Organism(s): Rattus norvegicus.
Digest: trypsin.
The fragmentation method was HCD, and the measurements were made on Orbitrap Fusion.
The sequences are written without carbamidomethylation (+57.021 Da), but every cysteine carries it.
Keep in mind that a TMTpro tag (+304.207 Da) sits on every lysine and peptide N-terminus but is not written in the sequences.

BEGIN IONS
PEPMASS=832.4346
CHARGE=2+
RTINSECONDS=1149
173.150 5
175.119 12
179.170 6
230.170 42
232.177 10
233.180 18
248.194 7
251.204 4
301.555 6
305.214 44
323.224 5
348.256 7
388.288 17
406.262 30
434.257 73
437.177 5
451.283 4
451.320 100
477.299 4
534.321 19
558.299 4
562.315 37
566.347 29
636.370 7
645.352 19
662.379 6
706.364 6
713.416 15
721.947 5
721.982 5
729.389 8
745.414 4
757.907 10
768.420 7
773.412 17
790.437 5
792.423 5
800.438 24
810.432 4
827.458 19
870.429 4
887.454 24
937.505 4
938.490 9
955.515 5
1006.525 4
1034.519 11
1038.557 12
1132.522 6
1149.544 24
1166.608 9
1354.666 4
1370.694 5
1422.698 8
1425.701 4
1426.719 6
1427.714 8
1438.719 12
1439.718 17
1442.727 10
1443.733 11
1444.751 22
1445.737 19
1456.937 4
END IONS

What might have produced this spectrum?
EQM(ox)QNFDK
Estimated confidence: 0.99
Close rivals: none

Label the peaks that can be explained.
451.320 y1; 434.257 b1; 305.214 whole tag; 562.315 b2; 406.262 a1; 566.347 y2; 1149.544 b7-CH4SO; 800.438 precursor-CH4SO++; 887.454 b5-CH4SO; 645.352 b3-CH4SO; 827.458 y4; 534.321 a2; 773.412 b4-CH4SO; 713.416 y3; 1038.557 y6-CH4SO; 1034.519 b6-CH4SO; 938.490 y5-NH3; 1166.608 y7-CH4SO; 955.515 y5; 810.432 y4-NH3; 937.505 y5-H2O

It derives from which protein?
DENN domain-containing protein 5A (Dennd5a, G3V7Q0), residues 550 to 557 (other genes whose proteins hold it: 2).

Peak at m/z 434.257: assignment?
The annotation at m/z 434.257 is b1, which stands for the first residue (E), charge 1+.